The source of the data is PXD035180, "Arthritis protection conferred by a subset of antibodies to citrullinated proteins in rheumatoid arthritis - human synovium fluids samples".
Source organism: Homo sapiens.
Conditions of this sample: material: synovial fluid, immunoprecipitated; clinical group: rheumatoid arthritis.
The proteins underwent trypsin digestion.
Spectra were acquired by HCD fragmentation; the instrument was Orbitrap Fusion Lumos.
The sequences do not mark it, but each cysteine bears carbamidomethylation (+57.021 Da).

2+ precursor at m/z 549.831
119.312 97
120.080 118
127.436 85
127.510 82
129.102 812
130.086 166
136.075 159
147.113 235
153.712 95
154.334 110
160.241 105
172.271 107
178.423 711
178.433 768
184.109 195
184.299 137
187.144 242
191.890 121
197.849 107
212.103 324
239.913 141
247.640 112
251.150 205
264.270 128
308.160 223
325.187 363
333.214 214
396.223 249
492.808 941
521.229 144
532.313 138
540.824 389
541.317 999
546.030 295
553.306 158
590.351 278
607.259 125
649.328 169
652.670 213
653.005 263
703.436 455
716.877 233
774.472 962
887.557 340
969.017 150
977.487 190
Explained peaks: y1 147.113 | y3 333.214 | y5 590.351 | y6 703.436 | y7 774.472 | y8 887.557 | y9(2+) 492.808 | b2 212.103 | b3 325.187 | b4 396.223 | y1-H2O 129.102 | y1-NH3 130.086 | b3-NH3 308.160 | a2 184.109 | prec-H2O(2+) 540.824 | prec-NH3(2+) 541.317
Rank 1: NPLALKESVK
P(correct): 99%
Elemental formula: C49H87N13O15
Bonds covered: 7 of 9
From protein: Apolipoprotein B-100 (APOB, P04114)
Position in protein: 2820-2829